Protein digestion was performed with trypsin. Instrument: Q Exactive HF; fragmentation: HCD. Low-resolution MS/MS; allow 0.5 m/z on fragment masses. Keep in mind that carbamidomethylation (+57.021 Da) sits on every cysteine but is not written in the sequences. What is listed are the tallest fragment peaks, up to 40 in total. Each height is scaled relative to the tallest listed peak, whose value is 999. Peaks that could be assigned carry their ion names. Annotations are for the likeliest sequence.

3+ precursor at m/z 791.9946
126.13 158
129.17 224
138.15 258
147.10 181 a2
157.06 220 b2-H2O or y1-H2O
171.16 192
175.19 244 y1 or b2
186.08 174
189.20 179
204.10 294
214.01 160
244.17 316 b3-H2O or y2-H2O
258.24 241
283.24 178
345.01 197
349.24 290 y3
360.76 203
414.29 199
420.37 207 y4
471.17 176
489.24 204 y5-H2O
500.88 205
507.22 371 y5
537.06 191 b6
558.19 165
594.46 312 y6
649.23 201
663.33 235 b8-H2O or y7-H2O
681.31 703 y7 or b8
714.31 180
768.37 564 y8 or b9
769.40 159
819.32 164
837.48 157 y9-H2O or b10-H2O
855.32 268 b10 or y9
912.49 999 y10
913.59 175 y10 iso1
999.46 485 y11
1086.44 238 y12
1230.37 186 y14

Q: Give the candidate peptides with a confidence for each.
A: SSSTSSSGSSTSTGSSSGSSSSSASSR
Match confidence: very high